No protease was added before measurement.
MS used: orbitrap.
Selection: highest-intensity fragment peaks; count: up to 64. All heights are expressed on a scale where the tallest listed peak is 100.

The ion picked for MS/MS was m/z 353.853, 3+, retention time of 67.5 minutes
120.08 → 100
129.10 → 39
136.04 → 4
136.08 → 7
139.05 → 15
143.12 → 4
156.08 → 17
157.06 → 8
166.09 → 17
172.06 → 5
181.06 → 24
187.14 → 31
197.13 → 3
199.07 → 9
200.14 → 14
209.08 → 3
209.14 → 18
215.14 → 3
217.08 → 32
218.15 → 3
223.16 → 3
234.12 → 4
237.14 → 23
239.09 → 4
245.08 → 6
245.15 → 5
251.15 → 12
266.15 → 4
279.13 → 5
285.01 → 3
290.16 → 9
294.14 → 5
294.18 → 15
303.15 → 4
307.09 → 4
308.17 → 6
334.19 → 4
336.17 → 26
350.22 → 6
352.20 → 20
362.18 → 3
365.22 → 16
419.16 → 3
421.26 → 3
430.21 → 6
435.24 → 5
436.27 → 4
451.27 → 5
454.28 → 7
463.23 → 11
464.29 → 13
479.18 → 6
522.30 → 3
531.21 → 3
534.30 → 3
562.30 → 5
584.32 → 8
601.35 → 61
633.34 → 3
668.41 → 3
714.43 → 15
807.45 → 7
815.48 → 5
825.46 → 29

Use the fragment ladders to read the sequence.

The precursor at m/z 353.853 with charge 3+ has a neutral mass of 1058.537 Da.

y series, C-terminal end first, starting from the mass of water plus a proton (19.018):
y1 166.09: +147.07 = F
y2 294.18: +128.09 = K
y3 365.22: +71.04 = A
y4 464.29: +99.07 = V
y5 601.35: +137.06 = H
y6 714.43: +113.08 = L/I
y7 815.48: +101.05 = T
The whole peptide (MH+) lies 244.06 above the last y ion, matching maybe D + E; order not shown

Together the steps give <244.06>TLHVAKF, with each open stretch written as its mass. L is written for L/I.

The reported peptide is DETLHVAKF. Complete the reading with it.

DE weighs 244.070, for the gap of 244.06.
Total: 1058.540 Da calculated, 1058.537 Da from the precursor.

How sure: confident, 99%
Annotated peaks: 166.09 y1 | 294.18 y2 | 365.22 y3 | 464.29 y4 | 601.35 y5 | 714.43 y6 | 815.48 y7 | 245.08 b2 | 584.32 y5-17 | 217.08 a2 | 308.17 HVA internal | 334.19 TLH-18 internal | 350.22 LHV internal | 352.20 TLH internal | 421.26 LHVA internal | 436.27 HVAK internal | 451.27 TLHV internal | 120.08 imm(F)